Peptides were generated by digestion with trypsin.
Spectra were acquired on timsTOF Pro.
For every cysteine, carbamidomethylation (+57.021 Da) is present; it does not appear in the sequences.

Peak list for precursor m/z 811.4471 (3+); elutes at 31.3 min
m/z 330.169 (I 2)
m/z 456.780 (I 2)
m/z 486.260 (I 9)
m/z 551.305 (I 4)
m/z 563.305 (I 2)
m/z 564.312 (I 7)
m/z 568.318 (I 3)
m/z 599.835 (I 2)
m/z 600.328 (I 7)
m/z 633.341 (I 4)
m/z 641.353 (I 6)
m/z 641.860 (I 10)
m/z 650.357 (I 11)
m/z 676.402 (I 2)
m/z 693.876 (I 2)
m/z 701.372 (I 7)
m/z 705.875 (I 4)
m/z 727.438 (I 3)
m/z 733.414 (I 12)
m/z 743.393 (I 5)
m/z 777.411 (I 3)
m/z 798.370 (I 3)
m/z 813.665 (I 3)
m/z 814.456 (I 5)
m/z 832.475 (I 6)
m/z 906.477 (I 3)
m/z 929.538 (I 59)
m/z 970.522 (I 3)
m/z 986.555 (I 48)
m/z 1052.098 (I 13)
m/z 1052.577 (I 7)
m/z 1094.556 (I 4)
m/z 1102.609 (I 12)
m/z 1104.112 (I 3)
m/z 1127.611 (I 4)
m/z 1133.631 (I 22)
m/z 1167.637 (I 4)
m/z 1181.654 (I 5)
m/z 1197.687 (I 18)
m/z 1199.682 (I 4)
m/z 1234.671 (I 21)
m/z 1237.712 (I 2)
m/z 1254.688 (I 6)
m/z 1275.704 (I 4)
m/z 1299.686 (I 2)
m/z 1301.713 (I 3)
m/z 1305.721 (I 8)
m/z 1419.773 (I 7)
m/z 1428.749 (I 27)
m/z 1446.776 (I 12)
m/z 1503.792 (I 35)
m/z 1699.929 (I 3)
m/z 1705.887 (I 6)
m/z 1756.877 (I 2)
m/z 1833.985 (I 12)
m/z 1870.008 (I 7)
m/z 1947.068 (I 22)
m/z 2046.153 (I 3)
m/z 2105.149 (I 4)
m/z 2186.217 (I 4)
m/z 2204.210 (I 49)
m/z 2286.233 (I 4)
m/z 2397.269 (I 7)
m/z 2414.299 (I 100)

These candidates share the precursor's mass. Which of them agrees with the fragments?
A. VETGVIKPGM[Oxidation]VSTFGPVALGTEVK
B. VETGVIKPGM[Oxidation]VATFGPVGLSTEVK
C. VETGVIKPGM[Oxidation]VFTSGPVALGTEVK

Answer B: VETGVIKPGM[Oxidation]VATFGPVGLSTEVK. Ion matches (b and y): 14 for A, 28 for B and 14 for C.

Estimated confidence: very high
Annotation: b3 (330.17) | b5 (486.26) | y5 (563.31) | b11(2+) (564.31) | b12(2+) (599.84) | b13-H2O(2+) (641.35) | b13(2+) (650.36) | y14-H2O(2+) (693.88) | b7 (727.44) | y7 (733.41) | b15-H2O(2+) (743.39) | y8-H2O (814.46) | y8 (832.48) | y9 (929.54) | b20-NH3(2+) (970.52) | y10 (986.56) | y21(2+) (1052.10) | y22(2+) (1102.61) | b11 (1127.61) | y11 (1133.63) | y12 (1234.67) | b13 (1299.69) | y13 (1305.72) | b14-H2O (1428.75) | b14 (1446.78) | b15 (1503.79) | b17 (1699.93) | y17 (1705.89) | y18 (1833.99) | b19 (1870.01) | y19 (1947.07) | y20 (2046.15) | y22-H2O (2186.22) | y22 (2204.21) | b23 (2286.23)